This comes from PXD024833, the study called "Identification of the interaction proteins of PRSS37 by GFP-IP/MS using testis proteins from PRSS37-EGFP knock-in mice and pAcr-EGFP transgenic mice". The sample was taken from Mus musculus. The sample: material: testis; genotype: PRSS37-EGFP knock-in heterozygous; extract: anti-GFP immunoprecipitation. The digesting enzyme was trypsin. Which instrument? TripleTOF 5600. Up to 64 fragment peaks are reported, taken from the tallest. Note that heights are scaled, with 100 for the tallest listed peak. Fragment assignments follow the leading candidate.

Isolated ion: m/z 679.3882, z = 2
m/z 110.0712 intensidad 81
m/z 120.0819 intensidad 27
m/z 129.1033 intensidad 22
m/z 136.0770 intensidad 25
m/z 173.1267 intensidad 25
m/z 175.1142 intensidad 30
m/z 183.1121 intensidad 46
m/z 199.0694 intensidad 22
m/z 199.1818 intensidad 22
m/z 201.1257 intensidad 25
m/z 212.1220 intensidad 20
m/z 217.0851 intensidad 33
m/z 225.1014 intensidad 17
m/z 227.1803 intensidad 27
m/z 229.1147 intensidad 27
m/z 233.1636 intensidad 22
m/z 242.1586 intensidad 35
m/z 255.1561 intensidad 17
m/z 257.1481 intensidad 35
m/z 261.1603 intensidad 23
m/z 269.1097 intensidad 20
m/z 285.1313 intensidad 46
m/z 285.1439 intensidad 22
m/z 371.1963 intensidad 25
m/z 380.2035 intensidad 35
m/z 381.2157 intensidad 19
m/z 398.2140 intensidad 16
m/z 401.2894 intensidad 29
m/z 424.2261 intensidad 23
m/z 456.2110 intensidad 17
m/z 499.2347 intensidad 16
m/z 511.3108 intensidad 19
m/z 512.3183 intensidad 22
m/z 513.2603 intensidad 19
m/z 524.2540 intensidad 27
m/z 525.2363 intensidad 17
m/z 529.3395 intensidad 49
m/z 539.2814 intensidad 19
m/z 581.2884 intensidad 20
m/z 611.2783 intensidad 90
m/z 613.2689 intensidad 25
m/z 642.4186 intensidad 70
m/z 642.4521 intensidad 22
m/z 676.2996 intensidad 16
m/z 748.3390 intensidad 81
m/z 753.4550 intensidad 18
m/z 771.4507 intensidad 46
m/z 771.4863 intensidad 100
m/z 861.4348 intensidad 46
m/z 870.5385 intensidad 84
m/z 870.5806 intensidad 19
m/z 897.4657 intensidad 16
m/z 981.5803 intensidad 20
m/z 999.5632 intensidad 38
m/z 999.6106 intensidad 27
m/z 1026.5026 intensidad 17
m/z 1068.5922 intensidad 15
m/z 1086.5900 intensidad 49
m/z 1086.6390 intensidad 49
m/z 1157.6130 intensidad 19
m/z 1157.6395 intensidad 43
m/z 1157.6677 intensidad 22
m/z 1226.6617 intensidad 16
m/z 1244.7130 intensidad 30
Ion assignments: 401.2894 y3 | 529.3395 y4 | 642.4186 y5 | 771.4863 y6 | 870.5385 y7 | 1157.6395 y10 | 201.1257 b2 | 512.3183 y4-NH3 | 753.4550 y6-H2O | 981.5803 y8-H2O | 1068.5922 y9-H2O | 1226.6617 y11-H2O | 183.1121 b2-H2O | 173.1267 a2
Peptide candidates:
1) LSASEVEIQLIR - 99%
Modified residues: none
Formula: C59H104N16O20
Calculated monoisotopic mass: 1356.7613 Da
Precursor error: +0.4 ppm
Share of listed intensity explained: 28%
Bonds covered: 6 of 11
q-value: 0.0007
Order taken from the database: L1-S2, A3-E5, L10-R12